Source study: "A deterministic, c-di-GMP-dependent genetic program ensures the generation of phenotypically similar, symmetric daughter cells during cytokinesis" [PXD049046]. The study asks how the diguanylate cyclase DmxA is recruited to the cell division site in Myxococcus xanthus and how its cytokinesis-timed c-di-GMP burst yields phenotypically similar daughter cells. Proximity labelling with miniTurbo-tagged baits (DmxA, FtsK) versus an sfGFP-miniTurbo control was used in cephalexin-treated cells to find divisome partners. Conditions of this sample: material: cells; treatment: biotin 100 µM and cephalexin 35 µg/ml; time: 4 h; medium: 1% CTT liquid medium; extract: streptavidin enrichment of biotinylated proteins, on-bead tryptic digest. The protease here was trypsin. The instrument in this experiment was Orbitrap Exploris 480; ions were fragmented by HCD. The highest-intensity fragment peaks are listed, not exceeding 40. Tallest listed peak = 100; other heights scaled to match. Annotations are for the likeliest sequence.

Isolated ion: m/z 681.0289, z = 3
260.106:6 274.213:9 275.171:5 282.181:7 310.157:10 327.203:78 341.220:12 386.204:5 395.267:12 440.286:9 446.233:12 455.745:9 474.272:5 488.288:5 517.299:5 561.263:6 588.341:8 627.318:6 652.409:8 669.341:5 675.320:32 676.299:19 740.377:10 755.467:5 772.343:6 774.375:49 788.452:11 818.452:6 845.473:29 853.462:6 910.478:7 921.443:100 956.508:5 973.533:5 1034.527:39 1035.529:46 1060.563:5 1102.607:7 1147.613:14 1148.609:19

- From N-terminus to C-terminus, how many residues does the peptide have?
  19 residues.

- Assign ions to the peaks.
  {"275.171": "y2", "517.299": "y4", "588.341": "y5", "788.452": "y7", "845.473": "y8", "973.533": "y9", "1060.563": "y10", "669.341": "b5", "740.377": "b6", "853.462": "b7", "910.478": "b8", "455.745": "b8 2+", "627.318": "b12 2+", "386.204": "y3-H2O", "956.508": "y9-NH3"}

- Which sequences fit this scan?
  1. AAATK[+226.0776]ALGASQGLSALEQK (probable)

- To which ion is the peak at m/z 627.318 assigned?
  m/z 627.318 is labelled b12 2+, which refers to the first 12 residues (AAATKALGASQG), charge 2+.

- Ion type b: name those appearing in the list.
  b5, b6, b7, b8 and b12.